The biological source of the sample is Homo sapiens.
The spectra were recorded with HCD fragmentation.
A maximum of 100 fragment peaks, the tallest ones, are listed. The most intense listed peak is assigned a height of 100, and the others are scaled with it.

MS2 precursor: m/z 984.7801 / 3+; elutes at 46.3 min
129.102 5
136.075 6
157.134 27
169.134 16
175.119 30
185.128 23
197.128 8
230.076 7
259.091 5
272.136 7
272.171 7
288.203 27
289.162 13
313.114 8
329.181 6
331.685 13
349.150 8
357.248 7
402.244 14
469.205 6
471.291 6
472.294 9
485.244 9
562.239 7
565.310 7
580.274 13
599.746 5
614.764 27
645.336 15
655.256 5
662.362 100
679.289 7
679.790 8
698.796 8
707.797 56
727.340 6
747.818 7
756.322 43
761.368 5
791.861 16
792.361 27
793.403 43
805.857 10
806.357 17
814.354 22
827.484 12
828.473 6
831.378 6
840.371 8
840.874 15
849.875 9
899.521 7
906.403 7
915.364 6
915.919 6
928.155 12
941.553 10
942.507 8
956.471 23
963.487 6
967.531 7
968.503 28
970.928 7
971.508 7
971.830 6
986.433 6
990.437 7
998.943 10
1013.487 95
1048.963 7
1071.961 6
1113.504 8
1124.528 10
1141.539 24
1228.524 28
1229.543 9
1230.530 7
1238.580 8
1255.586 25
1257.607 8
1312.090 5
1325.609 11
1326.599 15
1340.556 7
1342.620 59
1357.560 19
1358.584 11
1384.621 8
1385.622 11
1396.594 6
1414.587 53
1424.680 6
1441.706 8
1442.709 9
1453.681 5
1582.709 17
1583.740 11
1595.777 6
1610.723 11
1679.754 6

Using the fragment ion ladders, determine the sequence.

The precursor, m/z 984.7801 with charge state 3+, has neutral mass 2951.318 Da.

The y-ion series, read from the C-terminus, with a start of 19.018 (water plus a proton):
y1 175.119: +156.101 = R
y2 289.162: +114.043 = N
y3 402.244: +113.082 = L/I
y4 565.310: +163.066 = Y
y5 662.362: +97.052 = P
y6 793.403: +131.041 = M
y7 956.471: +163.068 = Y
y8 1013.487: +57.016 = G
y9 1141.539: +128.052 = Q
y10 1255.586: +114.047 = N
y11 1342.620: +87.034 = S
y12 1441.706: +99.086 = V
y14 1595.777: +154.071 = a gap (could be G + P, in either order)
Interval from the last y ion to the full peptide (MH+): 1356.55 = a gap that this step does not resolve

b ions read from the N-terminal end; the starting point is a proton (1.007):
b2 185.128: +184.121 = a gap (could be A + L/I, in either order)
b 580.274: +395.146 = a gap that this step does not resolve
b 727.340: +147.066 = F
b 1113.504: +386.164 = a gap that this step does not resolve
b 1228.524: +115.020 = D
b 1357.560: +129.036 = E
b 1414.587: +57.027 = G
b 1610.723: +196.136 = a gap (could be P + V, in either order)

Between the cleavages of b 1414.587 and y 1441.706, by the precursor mass: 97.04 = P

The steps fix [gap 184.121][gap 395.146]F[gap 386.164]DEGPVSNQGYMPYLNR, where a mass stands for residues that they leave open. Read L as L or I.

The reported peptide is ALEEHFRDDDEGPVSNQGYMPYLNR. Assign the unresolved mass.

AL weighs 184.121, for the gap of 184.121.
EEH weighs 395.144, for the gap of 395.146.
RDD weighs 386.155, for the gap of 386.164.
Whole peptide: calculated 2951.314 Da, measured 2951.318.

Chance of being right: 0.99
Annotated peaks: 136.075 imm(Y) | 157.134 a(2) | 169.134 PV-CO internal | 175.119 y(1) | 185.128 b(2) | 197.128 PV internal | 259.091 EE internal | 272.136 y(2)-NH3 | 289.162 y(2) | 331.685 y(5)(2+) | 349.150 QGY internal | 402.244 y(3) | 565.310 y(4) | 580.274 b(5) | 614.764 b(10)(2+) | 645.336 y(5)-NH3 | 662.362 y(5) | 679.289 b(11)(2+) | 679.790 b(11)(2+) M+1 | 698.796 b(12)-H2O(2+) | 707.797 b(12)(2+) | 727.340 b(6) | 747.818 b(13)-NH3(2+) | 756.322 b(13)(2+) | 761.368 y(13)-NH3(2+) | 793.403 y(6) | 805.857 b(14)(2+) | 806.357 b(14)(2+) M+1 | 840.371 b(15)-H2O(2+) | 840.874 b(15)-H2O(2+) M+1 | 906.403 b(16)(2+) | 956.471 y(7) | 998.943 b(18)(2+) | 1013.487 y(8) | 1071.961 b(19)-NH3(2+) | 1113.504 b(9) | 1124.528 y(9)-NH3 | 1141.539 y(9) | 1228.524 b(10) | 1255.586 y(10) | 1325.609 y(11)-NH3 | 1340.556 b(11)-NH3 | 1342.620 y(11) | 1357.560 b(11) | 1384.621 y(23)(2+) | 1396.594 b(12)-H2O | 1414.587 b(12) | 1424.680 y(12)-NH3 | 1441.706 y(12) | 1442.709 y(12) M+1 | 1582.709 a(14) | 1595.777 y(14) | 1610.723 b(14)